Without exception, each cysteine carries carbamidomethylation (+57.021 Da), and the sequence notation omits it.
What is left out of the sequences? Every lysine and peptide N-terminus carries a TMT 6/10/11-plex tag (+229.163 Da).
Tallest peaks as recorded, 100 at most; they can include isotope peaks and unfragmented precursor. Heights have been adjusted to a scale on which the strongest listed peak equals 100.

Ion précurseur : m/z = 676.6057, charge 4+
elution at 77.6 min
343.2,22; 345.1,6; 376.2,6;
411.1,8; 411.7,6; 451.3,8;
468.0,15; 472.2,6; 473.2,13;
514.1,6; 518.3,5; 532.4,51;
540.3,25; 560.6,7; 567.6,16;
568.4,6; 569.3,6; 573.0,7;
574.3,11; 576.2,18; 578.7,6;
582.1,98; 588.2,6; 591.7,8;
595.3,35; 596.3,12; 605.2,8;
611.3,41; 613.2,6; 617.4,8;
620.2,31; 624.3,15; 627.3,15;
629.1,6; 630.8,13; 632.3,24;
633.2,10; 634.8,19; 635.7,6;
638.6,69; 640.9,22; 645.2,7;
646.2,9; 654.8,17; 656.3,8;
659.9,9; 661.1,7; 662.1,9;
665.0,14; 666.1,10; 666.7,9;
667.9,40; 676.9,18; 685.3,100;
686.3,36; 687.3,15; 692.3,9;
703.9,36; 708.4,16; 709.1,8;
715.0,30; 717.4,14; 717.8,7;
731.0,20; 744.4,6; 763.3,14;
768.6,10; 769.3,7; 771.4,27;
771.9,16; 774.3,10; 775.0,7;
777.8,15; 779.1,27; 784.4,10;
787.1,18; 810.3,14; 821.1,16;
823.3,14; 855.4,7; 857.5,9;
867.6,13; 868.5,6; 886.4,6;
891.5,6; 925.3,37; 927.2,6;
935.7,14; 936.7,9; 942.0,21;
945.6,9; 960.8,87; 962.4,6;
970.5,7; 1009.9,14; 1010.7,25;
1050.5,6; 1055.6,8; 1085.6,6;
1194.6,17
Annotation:
* 451.3 = y3 +YLR
* 588.2 = y4 +H
* 685.3 = y5 +P
* 784.4 = y6 +V
* 855.4 = y7 +A
* 970.5 = y8 +D
* 1085.6 = y9 +D
* 715.0 = y13++
* 771.4 = y14++ +I
* 821.1 = y15++ +V
* 942.0 = y17++ +LE
* 703.9 = y19+++ +PE
* 345.1 = b1 +D
* 595.3 = b3 +LH
* 692.3 = b4 +P
* 468.0 = b6++ +EL
* 532.4 = b7++ +E
* 582.1 = b8++ +V
* 638.6 = b9++ +I
* 717.4 = b11++ +GT
* 810.3 = b13++ +NA
* 867.6 = b14++ +D
* 925.3 = b15++ +D
* 960.8 = b16++ +A
* 596.3 = b3 13C
Top candidate: DLHPELEVIGTNADDAVPHYLR
Reliability: almost certain
Chemical formula: C117[13C]4H188N31[15N]O38
Calculated mass: 2702.3867 Da
Error: +2.6 ppm
Matched intensity: 44%
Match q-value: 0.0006
Organism: Escherichia coli

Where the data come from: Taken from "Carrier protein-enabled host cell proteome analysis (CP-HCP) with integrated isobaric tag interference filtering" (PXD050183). Organism(s): Escherichia coli. The sample: strain: DH5-alpha; material: cell lysate digest; medium: LB broth. The sample was digested using trypsin. Note that the data were acquired on Orbitrap Fusion with CID fragmentation. The fragment scans are low resolution (about ±0.5 m/z).